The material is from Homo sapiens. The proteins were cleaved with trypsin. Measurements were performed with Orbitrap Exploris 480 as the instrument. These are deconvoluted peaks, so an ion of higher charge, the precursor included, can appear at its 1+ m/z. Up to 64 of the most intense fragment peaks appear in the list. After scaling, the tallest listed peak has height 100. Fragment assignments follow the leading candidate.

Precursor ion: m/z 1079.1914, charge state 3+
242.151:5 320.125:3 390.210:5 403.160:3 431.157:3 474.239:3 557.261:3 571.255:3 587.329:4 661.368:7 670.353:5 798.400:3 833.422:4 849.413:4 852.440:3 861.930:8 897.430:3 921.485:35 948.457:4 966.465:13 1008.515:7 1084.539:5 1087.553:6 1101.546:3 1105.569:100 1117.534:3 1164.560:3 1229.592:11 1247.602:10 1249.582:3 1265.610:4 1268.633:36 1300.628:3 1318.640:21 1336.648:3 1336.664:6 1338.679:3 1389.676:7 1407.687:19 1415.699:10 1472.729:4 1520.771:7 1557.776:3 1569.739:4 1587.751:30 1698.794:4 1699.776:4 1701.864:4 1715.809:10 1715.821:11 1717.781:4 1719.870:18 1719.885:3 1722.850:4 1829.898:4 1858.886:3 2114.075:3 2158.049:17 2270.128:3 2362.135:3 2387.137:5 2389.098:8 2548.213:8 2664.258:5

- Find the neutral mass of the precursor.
  Using (m/z − 1.00728) × 3, the mass is 3234.552 Da.

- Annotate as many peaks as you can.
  [(390.21, "y3 +TNR"), (661.37, "y6 +SIA"), (921.49, "y8 +PY"), (1008.52, "y9 +S"), (1105.57, "y10 +P"), (1268.63, "y11 +Y"), (1415.70, "y12 +F"), (1472.73, "y13 +G"), (1587.75, "y14 +N[Deamidated]"), (1715.81, "y15 +Q"), (2270.13, "y21"), (2548.21, "y23 +YD"), (242.15, "b3 +LAG"), (474.24, "b5 +MT"), (587.33, "b6 +L"), (966.47, "b9 +TYD"), (1164.56, "b11 +PT"), (1265.61, "b12 +T"), (1336.65, "b13 +A"), (1407.69, "b14 +A"), (1520.77, "b15 +I"), (1087.55, "y10-H2O"), (1569.74, "y14-H2O"), (1698.79, "y15-NH3"), (849.41, "y15-H2O²⁺"), (833.42, "b8-H2O"), (948.46, "b9-H2O"), (1247.60, "b12-H2O"), (1318.64, "b13-H2O"), (1389.68, "b14-H2O"), (320.13, "int N[Deamidated]GF")]

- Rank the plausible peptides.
  LAGMTLTYDPTTAAIQN[Deamidated]GFYPSPYSIATNR
Certainty: high, 99%
Alternatives: n/a